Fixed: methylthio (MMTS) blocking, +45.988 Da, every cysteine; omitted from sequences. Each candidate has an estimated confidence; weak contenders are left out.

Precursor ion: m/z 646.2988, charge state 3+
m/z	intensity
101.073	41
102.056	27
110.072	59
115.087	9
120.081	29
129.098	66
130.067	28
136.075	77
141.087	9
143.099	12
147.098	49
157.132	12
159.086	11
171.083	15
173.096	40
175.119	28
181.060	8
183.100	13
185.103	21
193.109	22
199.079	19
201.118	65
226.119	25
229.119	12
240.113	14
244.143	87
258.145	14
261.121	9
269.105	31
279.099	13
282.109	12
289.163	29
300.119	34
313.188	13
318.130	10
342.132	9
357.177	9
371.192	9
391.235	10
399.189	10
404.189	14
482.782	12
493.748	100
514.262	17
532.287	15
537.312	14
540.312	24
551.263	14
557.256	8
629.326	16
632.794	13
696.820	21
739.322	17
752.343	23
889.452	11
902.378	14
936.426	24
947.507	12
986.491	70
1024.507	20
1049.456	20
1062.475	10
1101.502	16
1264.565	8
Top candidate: ESTVQGAYDPDEIKDGGR (confidence 99%)
Mods: none
Chemical formula: C80H125N23O33
Monoisotopic mass: 1935.8810 Da
Precursor error: -3.3 ppm
Share of listed intensity explained: 32%
Backbone bonds with an ion: 9 of 17
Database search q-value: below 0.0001
Taxon: Gallus gallus
Measured neutral mass: 1935.875 Da
Order not shown by the fragments: E1-T3, V4-Q5, G6-A7, P10-I13
Ions assigned: y9^2 = 493.748, Imm-Y = 136.075, y9 = 986.491, b3-H2O = 300.119, y3 = 289.163, y1 = 175.119, a1 = 102.056, y14-NH3^2 = 752.343, y13^2 = 696.820, y5 = 532.287, y4 = 404.189, y10^2 = 551.263, y11^2 = 632.794, b3 = 318.130, b4-H2O = 399.189, internal PDE = 342.132

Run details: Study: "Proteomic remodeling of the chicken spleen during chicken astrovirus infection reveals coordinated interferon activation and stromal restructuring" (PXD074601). Sample species: Gallus gallus. The sample: strain: specific-pathogen-free White Leghorn; material: spleen; time: 4 days post-infection. Protease: trypsin. Which instrument? Q Exactive.